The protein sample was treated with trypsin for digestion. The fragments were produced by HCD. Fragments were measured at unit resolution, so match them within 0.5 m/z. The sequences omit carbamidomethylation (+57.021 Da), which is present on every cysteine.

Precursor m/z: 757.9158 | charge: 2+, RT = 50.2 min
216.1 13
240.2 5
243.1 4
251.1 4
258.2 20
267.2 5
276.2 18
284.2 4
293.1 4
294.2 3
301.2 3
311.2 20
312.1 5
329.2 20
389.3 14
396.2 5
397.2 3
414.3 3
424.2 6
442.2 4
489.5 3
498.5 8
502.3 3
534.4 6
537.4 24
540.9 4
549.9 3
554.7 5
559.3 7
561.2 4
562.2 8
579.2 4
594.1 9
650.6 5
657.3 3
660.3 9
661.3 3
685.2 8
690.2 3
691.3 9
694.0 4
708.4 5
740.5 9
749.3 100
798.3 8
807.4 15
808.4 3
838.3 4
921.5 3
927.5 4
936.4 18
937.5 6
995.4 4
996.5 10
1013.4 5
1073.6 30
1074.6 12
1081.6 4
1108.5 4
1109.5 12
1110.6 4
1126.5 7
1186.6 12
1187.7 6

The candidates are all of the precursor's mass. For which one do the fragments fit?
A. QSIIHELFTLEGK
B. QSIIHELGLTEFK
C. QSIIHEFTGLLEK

Pick C, QSIIHEFTGLLEK. Totals of matched b and y ions: 14 for A, 15 for B and 21 for C.

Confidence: confident, 99%
Ion assignments:
m/z 216.1: b2
m/z 258.2: y2-H2O
m/z 276.2: y2
m/z 301.2: a3
m/z 311.2: b3-H2O
m/z 329.2: b3
m/z 389.3: y3
m/z 414.3: a4
m/z 424.2: b4-H2O
m/z 442.2: b4
m/z 502.3: y4
m/z 537.4: y9^2+
m/z 559.3: y5
m/z 562.2: b5-NH3
m/z 579.2: b5
m/z 594.1: y10^2+
m/z 660.3: y6
m/z 661.3: y6 iso1
m/z 691.3: b6-NH3
m/z 694.0: y12^2+
m/z 708.4: b6
m/z 749.3: prec-H2O^2+
m/z 807.4: y7
m/z 808.4: y7 iso1
m/z 936.4: y8
m/z 937.5: y8 iso1
m/z 995.4: b9-H2O
m/z 996.5: b9-NH3
m/z 1013.4: b9
m/z 1073.6: y9
m/z 1074.6: y9 iso1
m/z 1108.5: b10-H2O
m/z 1109.5: b10-NH3
m/z 1110.6: b10-NH3 iso1
m/z 1126.5: b10
m/z 1186.6: y10
m/z 1187.7: y10 iso1